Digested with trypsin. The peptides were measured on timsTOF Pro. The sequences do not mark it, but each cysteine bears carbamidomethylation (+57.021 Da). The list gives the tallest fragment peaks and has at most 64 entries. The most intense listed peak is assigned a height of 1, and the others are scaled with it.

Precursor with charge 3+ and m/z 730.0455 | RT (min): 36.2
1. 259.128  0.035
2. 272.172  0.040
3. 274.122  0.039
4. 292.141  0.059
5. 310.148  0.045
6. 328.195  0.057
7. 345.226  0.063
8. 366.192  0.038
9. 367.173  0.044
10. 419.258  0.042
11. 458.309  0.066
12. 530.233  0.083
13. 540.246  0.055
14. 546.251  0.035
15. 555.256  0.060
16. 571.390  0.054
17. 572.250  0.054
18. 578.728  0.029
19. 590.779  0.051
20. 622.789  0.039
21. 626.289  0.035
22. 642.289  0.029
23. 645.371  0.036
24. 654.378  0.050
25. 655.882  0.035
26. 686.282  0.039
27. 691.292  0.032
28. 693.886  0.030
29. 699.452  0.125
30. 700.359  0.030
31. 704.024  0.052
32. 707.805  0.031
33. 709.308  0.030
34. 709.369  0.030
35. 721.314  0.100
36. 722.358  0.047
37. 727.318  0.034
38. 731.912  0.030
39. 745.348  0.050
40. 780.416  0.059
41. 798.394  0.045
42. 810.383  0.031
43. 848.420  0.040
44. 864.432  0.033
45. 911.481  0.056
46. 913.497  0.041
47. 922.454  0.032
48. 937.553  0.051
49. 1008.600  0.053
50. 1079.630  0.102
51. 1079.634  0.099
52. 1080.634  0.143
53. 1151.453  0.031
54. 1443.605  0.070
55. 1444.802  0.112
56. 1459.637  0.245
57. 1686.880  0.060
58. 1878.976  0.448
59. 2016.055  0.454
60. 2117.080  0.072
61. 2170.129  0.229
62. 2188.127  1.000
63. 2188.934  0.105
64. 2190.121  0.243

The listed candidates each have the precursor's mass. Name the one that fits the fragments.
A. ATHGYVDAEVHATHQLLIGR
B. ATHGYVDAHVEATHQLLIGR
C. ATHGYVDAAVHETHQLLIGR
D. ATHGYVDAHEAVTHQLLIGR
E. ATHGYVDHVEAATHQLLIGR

E, sequence ATHGYVDHVEAATHQLLIGR.

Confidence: 99%
Identified fragments: 292.14 [b3-H2O]; 310.15 [b3]; 328.20 [y3-NH3]; 345.23 [y3]; 367.17 [b4]; 458.31 [y4]; 530.23 [b5]; 546.25 [b10-H2O^2]; 555.26 [b10^2]; 571.39 [y5]; 590.78 [b11^2]; 626.29 [b12^2]; 645.37 [y12-H2O^2]; 654.38 [y12^2]; 699.45 [y6]; 745.35 [b14^2]; 780.42 [y14^2]; 911.48 [y16^2]; 922.45 [b17^2]; 937.55 [y8]; 1008.60 [y9]; 1079.63 [y10]; 1444.80 [y13]; 1878.98 [y17]; 2016.06 [y18]; 2117.08 [y19]; 2188.13 [p]